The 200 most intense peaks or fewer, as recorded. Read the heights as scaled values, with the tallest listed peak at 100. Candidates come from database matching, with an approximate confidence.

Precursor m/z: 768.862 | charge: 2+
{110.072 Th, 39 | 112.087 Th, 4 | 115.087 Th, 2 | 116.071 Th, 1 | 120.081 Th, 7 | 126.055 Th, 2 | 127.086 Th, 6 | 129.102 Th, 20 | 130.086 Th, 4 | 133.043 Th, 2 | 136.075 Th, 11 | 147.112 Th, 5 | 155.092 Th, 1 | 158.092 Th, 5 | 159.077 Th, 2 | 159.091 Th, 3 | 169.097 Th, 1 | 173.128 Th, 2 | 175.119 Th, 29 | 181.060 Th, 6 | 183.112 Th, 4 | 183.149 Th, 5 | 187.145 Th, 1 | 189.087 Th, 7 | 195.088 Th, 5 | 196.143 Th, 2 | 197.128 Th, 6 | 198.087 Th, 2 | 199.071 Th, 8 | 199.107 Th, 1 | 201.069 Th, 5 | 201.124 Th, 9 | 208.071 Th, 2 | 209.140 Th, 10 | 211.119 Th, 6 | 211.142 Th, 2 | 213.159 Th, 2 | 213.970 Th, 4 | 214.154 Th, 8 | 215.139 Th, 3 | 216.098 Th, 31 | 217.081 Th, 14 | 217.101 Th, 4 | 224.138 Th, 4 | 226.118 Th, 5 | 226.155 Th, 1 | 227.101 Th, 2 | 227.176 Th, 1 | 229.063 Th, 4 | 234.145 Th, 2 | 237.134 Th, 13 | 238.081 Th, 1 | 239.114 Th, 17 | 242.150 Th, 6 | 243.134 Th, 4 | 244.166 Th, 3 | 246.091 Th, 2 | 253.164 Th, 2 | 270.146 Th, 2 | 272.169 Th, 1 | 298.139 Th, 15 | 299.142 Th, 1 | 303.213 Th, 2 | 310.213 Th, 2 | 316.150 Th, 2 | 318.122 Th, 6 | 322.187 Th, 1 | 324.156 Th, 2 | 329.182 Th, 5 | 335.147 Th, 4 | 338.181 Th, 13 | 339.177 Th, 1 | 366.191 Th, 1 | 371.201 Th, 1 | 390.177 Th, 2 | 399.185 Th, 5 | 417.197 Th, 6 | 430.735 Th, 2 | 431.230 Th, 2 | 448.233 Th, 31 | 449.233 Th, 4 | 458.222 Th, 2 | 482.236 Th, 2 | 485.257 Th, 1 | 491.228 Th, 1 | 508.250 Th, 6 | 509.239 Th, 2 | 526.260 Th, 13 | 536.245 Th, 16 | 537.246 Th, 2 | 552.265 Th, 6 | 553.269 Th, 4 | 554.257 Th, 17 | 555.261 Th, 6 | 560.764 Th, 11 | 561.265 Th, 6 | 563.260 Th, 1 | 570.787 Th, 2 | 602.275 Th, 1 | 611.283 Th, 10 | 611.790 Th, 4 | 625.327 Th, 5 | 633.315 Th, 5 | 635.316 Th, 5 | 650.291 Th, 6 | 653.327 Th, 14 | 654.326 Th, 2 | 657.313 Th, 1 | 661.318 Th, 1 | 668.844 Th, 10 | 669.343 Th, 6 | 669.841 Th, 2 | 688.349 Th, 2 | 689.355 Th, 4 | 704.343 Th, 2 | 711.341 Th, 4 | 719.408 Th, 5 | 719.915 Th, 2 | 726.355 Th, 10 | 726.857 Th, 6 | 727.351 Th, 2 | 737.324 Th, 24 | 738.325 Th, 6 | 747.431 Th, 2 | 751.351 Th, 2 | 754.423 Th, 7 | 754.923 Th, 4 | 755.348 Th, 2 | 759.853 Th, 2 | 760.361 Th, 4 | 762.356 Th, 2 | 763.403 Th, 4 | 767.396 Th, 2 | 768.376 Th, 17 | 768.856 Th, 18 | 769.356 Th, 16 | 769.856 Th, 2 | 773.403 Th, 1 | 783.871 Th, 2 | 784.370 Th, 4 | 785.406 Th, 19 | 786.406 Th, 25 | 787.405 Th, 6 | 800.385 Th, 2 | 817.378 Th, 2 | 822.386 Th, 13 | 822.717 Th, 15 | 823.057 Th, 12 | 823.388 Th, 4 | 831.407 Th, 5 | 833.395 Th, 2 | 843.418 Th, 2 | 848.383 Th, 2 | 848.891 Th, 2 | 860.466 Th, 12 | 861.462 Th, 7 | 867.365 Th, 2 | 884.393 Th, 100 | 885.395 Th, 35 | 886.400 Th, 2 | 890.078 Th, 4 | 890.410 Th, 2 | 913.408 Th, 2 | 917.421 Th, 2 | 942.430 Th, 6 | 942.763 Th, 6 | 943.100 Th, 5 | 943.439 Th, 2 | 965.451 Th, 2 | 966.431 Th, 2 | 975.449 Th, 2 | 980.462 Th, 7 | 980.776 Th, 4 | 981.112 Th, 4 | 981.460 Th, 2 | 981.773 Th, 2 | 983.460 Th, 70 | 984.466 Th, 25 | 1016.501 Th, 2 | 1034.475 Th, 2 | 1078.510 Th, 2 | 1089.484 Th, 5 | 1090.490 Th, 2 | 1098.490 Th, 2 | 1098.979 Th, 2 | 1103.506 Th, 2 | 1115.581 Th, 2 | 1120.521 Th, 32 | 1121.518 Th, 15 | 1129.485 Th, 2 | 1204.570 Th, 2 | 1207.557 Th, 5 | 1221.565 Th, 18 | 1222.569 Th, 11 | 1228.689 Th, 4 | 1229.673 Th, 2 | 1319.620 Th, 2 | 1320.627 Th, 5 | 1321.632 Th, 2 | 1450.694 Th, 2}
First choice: DTVTHVFSSDIC[Carbamidomethyl]R (confidence 99%)
Modified residues: carbamidomethylation on C12
Cleavages seen: 12 of 12
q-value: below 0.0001
Protein: Scavenger receptor class B member 1 (DPMN_097738, A0A9D4LDU4)
Residues: 269-281
Organism: Dreissena polymorpha
Precursor neutral mass: 1535.709 Da
Ion assignments: 884.393 (y7+); 983.460 (y8+); 110.072 (immonium H); 885.395 (y7+ 13C); 1120.521 (y9+); 448.233 (y3+); 175.119 (y1+); 984.466 (y8+ 13C); 737.324 (y6+); 768.856 (p++); 1221.565 (y10+); 239.114 (internal-TH); 554.257 (b5+); 536.245 (b5-H2O+); 769.356 (p++ 13C); 298.139 (b3-H2O+); 1121.518 (y9+ 13C); 653.327 (b6+); 217.081 (b2+); 526.260 (a5+); 338.181 (internal-VTH); 237.134 (internal-HV); 560.764 (y9++); 1222.569 (y10+ 13C); 209.140 (internal-HV-CO); 611.283 (y10++); 201.124 (internal-TV); 199.071 (b2-H2O+); 120.081 (immonium F); 189.087 (a2+); 211.119 (internal-TH-CO); 417.197 (b4+); 318.122 (y2-NH3+); 561.265 (y9++ 13C); 650.291 (y5+); 738.325 (y6+ 13C); 555.261 (b5+ 13C); 1320.627 (y11+); 1089.484 (b10+); 635.316 (b6-H2O+); 399.185 (b4-H2O+); 625.327 (a6+); 158.092 (y1-NH3+); 449.233 (y3+ 13C); 611.790 (y10++ 13C); 711.341 (y12++); 112.087 (immonium R-NH3); 183.112 (internal-TV-H2O); 760.361 (p-H2O++ 13C); 335.147 (y2+); 537.246 (b5-H2O+ 13C); 173.128 (internal-TV-CO); 966.431 (y8-NH3+); 316.150 (b3+); 1090.490 (b10+ 13C); 759.853 (p-H2O++); 133.043 (immonium C(cam)); 867.365 (y7-NH3+); 654.326 (b6+ 13C); 1321.632 (y11+ 13C); 965.451 (y8-H2O+); 886.400 (y7+ 13C2); 769.856 (p++ 13C2); 800.385 (b7+); 563.260 (y4+); 299.142 (b3-H2O+ 13C)
Further peaks fit a co-eluting peptide: SQIEYEPPEIDSK (2+), giving 147.112 (y1+); 216.098 (b2+); 234.145 (y2+); 329.182 (b3+); 458.222 (b4+); 688.349 (y6+); 785.406 (y7+)

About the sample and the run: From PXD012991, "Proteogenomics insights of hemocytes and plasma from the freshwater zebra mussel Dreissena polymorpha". The sample originates from Dreissena polymorpha. Protease used: trypsin. Data acquired on Q Exactive.